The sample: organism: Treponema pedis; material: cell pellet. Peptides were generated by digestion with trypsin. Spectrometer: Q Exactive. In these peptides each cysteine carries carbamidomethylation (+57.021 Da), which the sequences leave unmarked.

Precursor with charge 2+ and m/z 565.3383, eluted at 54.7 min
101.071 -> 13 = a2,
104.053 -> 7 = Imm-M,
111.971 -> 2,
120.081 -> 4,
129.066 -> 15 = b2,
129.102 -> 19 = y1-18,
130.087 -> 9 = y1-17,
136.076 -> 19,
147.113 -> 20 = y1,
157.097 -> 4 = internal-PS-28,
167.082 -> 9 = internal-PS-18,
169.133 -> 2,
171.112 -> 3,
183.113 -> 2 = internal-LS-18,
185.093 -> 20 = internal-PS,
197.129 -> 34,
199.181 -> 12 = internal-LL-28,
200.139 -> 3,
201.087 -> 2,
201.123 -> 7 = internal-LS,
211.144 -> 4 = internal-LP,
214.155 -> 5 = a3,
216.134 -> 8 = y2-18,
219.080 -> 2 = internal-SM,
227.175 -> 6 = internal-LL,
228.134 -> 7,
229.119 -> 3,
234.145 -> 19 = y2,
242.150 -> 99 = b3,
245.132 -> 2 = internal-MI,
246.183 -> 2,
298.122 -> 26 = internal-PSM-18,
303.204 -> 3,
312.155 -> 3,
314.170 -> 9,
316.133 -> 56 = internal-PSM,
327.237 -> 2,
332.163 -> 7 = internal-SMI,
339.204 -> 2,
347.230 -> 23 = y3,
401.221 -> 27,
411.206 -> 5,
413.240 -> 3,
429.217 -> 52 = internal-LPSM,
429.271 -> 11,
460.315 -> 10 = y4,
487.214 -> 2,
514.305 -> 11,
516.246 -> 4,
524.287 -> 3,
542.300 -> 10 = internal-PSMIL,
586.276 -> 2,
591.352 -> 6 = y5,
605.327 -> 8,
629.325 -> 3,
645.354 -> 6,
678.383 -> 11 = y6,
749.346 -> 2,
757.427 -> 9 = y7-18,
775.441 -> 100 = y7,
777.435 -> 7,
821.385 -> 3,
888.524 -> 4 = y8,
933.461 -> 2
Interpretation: GALLPSMILSK (99%)
Modified residues: none
Calculated mass: 1128.6577 Da
Error: +3.9 ppm
Matched intensity: 75%
Protein: Phosphoribosyl transferase (TPE_1884, S6A0T5)
Order taken from the database: G1-A2
Probable second peptide in the scan: KGEGDVYALINLDGVK (3+, m/z 564.31): y2 246.183, y3 303.204, b5 487.214, y6 645.354, b7 749.346